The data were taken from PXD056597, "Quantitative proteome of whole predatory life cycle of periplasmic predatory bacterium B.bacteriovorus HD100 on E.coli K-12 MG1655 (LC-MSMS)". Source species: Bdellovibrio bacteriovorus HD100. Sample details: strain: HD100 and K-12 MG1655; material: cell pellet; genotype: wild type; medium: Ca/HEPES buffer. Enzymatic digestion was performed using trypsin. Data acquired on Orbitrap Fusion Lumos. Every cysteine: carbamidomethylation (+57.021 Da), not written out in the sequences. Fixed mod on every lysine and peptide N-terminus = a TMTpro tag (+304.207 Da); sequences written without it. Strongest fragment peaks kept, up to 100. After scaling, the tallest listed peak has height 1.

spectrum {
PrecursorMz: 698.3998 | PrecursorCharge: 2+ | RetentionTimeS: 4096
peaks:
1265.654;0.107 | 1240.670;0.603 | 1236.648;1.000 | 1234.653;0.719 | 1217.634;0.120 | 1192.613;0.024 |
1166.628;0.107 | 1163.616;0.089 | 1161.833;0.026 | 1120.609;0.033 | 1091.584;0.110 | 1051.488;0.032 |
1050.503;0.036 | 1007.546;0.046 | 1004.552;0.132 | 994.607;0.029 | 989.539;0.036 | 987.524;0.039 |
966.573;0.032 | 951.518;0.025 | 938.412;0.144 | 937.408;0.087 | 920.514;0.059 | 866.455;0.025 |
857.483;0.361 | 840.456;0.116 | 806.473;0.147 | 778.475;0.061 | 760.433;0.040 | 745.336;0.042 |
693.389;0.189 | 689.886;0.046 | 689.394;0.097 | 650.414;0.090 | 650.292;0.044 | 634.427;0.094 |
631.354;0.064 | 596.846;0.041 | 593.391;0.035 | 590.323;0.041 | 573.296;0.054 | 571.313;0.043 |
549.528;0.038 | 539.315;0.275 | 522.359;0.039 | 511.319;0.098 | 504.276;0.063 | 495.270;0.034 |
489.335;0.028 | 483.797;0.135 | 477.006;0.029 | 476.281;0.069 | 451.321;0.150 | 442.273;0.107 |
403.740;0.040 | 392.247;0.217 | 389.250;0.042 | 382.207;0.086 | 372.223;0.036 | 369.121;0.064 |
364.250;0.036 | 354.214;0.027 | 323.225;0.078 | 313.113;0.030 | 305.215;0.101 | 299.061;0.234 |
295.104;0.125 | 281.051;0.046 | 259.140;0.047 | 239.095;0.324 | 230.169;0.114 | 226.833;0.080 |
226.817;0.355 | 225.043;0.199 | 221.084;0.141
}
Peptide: SFPGINSLTR (near certain)
Calculated monoisotopic mass: 1394.7843 Da
Precursor error: +0.6 ppm
Bond coverage: 7 of 9
Precursor neutral mass: 1394.785 Da
Order taken from the database: L8-R10
Fragment assignments: 857.48 y8, 539.32 b2, 392.25 b1, 693.39 b4, 806.47 b5, 1004.55 y9, 840.46 y8-NH3, 305.22 whole tag, 511.32 a2, 689.39 precursor-H2O++, 382.21 int PGIN, 476.28 y4, 778.48 a5, 920.51 b6, 573.30 y5-NH3, 259.14 y2-NH3, 689.89 precursor-NH3++, 1007.55 b7, 389.25 y3, 590.32 y5, 760.43 y7, 987.52 y9-NH3, 989.54 b7-H2O, 364.25 a1, 372.22 y3-NH3